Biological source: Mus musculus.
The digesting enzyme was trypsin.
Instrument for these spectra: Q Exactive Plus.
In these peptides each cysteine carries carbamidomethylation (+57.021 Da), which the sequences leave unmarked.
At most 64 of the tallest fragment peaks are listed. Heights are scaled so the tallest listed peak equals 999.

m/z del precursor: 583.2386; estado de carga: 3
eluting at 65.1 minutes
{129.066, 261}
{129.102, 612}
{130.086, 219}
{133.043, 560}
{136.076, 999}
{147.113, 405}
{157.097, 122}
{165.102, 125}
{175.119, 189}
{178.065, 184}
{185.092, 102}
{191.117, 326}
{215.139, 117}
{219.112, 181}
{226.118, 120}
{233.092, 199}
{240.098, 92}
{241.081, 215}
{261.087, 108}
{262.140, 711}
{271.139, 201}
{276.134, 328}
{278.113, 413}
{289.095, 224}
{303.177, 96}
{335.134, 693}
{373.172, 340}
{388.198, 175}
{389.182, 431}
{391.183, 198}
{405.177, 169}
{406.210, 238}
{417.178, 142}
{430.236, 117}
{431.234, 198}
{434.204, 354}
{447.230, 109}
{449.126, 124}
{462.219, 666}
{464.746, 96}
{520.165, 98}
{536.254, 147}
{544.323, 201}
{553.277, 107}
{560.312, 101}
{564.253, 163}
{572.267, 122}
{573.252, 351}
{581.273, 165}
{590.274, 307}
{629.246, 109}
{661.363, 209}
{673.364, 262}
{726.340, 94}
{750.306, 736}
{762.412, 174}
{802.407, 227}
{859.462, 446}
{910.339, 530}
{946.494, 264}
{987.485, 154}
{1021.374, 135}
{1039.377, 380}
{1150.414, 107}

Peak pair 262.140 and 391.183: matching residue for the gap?
Taking the difference yields 129.043, in agreement with glutamate (E), residue mass 129.043.

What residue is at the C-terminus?
Lysine [K].

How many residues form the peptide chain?
14 residues.

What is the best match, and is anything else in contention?
YNGVFQECCQAEDK
Confidence: 99%

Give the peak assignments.
129.102,y1-H2O
130.086,y1-NH3
133.043,C(cam) immonium
136.076,Y immonium
147.113,y1
157.097,GV internal
261.087,b2-NH3
262.140,y2
271.139,NGV internal
276.134,FQ internal
278.113,b2
289.095,CQ internal
335.134,b3
373.172,y3-H2O
391.183,y3
405.177,FQE internal
406.210,a4
417.178,b4-NH3
434.204,b4
449.126,CCQ internal
462.219,y4
520.165,CCQA internal
553.277,a5
572.267,y5-H2O
573.252,y5-NH3
581.273,b5
590.274,y5
750.306,y6
910.339,y7
1021.374,y8-H2O
1039.377,y8
1150.414,y9-NH3

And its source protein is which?
Albumin (ALB, P02769, Bos taurus), residues 184 to 197.

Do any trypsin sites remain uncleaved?
Missed sites: 0.

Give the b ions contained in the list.
b2, b3, b4 and b5.